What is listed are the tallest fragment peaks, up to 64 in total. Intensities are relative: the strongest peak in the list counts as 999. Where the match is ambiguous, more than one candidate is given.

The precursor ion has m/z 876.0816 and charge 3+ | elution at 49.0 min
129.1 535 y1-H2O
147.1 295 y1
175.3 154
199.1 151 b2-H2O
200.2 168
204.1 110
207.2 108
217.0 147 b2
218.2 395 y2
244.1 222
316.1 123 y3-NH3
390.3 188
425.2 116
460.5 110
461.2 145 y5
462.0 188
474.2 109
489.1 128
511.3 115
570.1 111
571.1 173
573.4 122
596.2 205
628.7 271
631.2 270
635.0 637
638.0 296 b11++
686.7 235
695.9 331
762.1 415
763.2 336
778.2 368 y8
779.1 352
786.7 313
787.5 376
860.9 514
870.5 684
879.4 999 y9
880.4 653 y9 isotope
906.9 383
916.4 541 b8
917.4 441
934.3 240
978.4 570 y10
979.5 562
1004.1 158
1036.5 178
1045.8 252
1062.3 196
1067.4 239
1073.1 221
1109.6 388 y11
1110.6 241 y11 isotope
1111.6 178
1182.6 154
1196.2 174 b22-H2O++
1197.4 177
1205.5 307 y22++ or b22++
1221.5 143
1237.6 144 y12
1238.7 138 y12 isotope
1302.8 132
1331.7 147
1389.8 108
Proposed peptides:
- ESTITREVKDDDQMVTTCIAGDAK, very high, 99%
Modified residues: none | Molecular formula: C106H180N30O43S2 | Theoretical neutral mass: 2625.2262 Da | Precursor mass error: -1.2 ppm | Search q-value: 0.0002 | Residues the ladder does not order: E1-S2, T3-V8, K9-D11, T17-I19, A20-D22

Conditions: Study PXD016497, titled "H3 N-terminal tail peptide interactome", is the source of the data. The sample material stems from Xenopus laevis. Recorded for this sample: material: egg extract; extract: biotinylated H3.3 N-terminal tail peptide pull-down, streptavidin beads. The enzyme used for digestion was trypsin. Instrument = Orbitrap Fusion; fragmentation = HCD. The fragment scans are low resolution (about ±0.5 m/z).